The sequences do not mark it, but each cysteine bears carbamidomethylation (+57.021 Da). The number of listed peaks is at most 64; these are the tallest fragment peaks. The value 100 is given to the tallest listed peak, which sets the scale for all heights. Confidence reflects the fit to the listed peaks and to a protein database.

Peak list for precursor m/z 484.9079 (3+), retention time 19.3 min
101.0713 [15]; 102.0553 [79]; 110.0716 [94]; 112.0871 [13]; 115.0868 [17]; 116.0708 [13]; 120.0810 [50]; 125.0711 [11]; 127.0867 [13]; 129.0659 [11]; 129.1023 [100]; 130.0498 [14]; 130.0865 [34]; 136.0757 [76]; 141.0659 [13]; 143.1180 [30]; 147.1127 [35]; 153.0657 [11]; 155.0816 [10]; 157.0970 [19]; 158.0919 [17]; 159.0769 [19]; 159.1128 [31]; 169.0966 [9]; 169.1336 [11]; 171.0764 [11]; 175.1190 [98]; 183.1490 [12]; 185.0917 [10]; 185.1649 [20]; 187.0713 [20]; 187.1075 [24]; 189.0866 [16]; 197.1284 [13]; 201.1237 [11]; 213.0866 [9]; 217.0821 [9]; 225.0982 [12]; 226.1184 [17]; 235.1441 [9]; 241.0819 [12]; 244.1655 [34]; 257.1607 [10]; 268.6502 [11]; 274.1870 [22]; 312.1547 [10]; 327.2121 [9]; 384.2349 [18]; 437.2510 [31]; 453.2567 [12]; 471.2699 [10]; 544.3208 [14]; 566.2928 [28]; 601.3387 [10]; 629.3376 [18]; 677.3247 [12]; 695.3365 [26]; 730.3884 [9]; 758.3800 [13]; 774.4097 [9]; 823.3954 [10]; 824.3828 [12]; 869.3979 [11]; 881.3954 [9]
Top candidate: RGIGSTGEEEYVR (confidence 99%)
Molecular formula: C60H97N19O23; Theoretical neutral mass: 1451.7005 Da; Matched intensity: 38%; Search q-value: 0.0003; Neutral mass: 1451.702 Da; Residues the ladder does not order: R1-I3
Assigned peaks:
101.0713 [15] <?>; 102.0553 [79] <immonium E>; 110.0716 [94] <?>; 112.0871 [13] <immonium R-NH3>; 115.0868 [17] <?>; 116.0708 [13] <?>; 120.0810 [50] <?>; 125.0711 [11] <?>; 127.0867 [13] <?>; 129.0659 [11] <?>; 129.1023 [100] <?>; 130.0498 [14] <?>; 130.0865 [34] <?>; 136.0757 [76] <immonium Y>; 141.0659 [13] <?>; 143.1180 [30] <?>; 147.1127 [35] <?>; 153.0657 [11] <?>; 155.0816 [10] <?>; 157.0970 [19] <?>; 158.0919 [17] <y(1)-NH3>; 159.0769 [19] <?>; 159.1128 [31] <?>; 169.0966 [9] <?>; 169.1336 [11] <?>; 171.0764 [11] <?>; 175.1190 [98] <y(1)>; 183.1490 [12] <?>; 185.0917 [10] <?>; 185.1649 [20] <?>; 187.0713 [20] <?>; 187.1075 [24] <?>; 189.0866 [16] <?>; 197.1284 [13] <?>; 201.1237 [11] <?>; 213.0866 [9] <?>; 217.0821 [9] <?>; 225.0982 [12] <?>; 226.1184 [17] <?>; 235.1441 [9] <?>; 241.0819 [12] <?>; 244.1655 [34] <?>; 257.1607 [10] <y(2)-NH3>; 268.6502 [11] <?>; 274.1870 [22] <y(2)>; 312.1547 [10] <?>; 327.2121 [9] <b(3)>; 384.2349 [18] <b(4)>; 437.2510 [31] <y(3)>; 453.2567 [12] <b(5)-H2O>; 471.2699 [10] <b(5)>; 544.3208 [14] <?>; 566.2928 [28] <y(4)>; 601.3387 [10] <a(7)>; 629.3376 [18] <b(7)>; 677.3247 [12] <y(5)-H2O>; 695.3365 [26] <y(5)>; 730.3884 [9] <a(8)>; 758.3800 [13] <b(8)>; 774.4097 [9] <?>; 823.3954 [10] <?>; 824.3828 [12] <y(6)>; 869.3979 [11] <?>; 881.3954 [9] <y(7)>

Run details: The proteins underwent trypsin digestion. MS/MS fragmentation: HCD.